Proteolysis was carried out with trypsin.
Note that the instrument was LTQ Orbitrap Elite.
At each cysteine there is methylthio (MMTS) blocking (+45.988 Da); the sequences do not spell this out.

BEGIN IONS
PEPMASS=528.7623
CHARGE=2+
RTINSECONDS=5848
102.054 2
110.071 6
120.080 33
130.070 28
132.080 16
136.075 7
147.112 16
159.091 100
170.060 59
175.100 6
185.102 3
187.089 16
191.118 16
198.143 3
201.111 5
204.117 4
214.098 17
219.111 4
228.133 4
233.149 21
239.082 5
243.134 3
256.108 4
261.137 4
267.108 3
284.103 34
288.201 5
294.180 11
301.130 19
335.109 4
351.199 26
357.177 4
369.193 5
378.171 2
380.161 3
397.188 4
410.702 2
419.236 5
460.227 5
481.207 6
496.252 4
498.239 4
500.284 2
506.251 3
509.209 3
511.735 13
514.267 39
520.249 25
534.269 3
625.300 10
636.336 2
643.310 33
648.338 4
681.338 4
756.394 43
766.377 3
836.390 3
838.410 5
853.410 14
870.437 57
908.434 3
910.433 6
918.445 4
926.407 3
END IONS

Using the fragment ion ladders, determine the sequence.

Neutral mass 1055.510 Da (precursor m/z 528.7623, 2+).

Stepping through the y ions from the C-terminus, beginning from water plus a proton (19.018):
y1 147.112: +128.094 = K
y2 294.180: +147.068 = F
y4 514.267: +220.087 = a mass that would fit G + Y
y5 643.310: +129.043 = E
y6 756.394: +113.084 = L/I
y7 870.437: +114.043 = N
Spacing between the final y ion and MH+: 186.08 = W

These singly charged ions give only part of the sequence: WNLE<gap 220.087>FK. Any L could be I.

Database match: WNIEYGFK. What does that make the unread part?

- YG: calculated 220.085, observed 220.087
Calculated mass 1055.508 Da; observed 1055.510 Da.

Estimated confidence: 99%
Matched peaks:
  102.054 Imm-E
  120.080 Imm-F
  136.075 Imm-Y
  147.112 y1
  159.091 Imm-W
  228.133 internal NI
  243.134 internal IE
  284.103 b2-NH3
  294.180 y2
  301.130 b2
  357.177 internal NIE
  397.188 b3-NH3
  496.252 y4-H2O
  514.267 y4
  520.249 precursor-NH3^2
  625.300 y5-H2O
  643.310 y5
  756.394 y6
  853.410 y7-NH3
  870.437 y7